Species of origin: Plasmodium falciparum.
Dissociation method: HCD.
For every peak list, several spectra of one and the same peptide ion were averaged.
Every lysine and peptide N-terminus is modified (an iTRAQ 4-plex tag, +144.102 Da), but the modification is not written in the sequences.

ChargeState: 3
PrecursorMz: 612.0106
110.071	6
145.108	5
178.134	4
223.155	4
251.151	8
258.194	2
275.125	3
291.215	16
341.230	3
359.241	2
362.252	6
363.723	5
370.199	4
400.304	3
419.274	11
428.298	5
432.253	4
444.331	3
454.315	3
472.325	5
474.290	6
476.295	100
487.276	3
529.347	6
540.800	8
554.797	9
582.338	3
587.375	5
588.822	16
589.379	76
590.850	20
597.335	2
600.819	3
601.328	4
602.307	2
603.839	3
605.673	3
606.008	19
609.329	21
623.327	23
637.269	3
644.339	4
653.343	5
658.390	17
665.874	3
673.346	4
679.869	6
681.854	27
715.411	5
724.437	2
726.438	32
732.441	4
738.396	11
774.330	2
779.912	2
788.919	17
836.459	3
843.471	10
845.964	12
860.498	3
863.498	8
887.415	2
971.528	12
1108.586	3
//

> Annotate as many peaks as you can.
y1 (291.215), y2 (362.252), y3 (419.274), y4 (476.295), y5 (589.379), y6 (726.438), y6++ (363.723), y7 (863.498), y7++ (432.253), y10++ (588.822), y11++ (653.343), y12++ (681.854), y13++ (738.396), y14++ (788.919), b1 (258.194), b2 (359.241), b3 (472.325), b4 (529.347), b5 (658.390), b6 (715.411), b7 (843.471), b8 (971.528), b9 (1108.586), b9++ (554.797), b10++ (623.327), b11++ (679.869), y11-H2O++ (644.339), y12-NH3++ (673.346), y14-H2O++ (779.912), b2-H2O (341.230), b3-H2O (454.315), a3 (444.331), p-H2O+++ (606.008), internal HL-CO (223.155), internal HL (251.151), internal HH (275.125), imm(H) (110.071), intact tag (145.108)

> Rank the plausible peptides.
LTIGEGQQHHLGGAK (99%)

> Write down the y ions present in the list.
y1, y2, y3, y4, y5, y6, y7, y10, y11, y12, y13 and y14.

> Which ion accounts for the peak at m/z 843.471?
Peak at m/z 843.471, assigned b7: the first 7 residues (LTIGEGQ), charge 1+.

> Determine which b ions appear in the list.
b1, b2, b3, b4, b5, b6, b7, b8, b9, b10 and b11.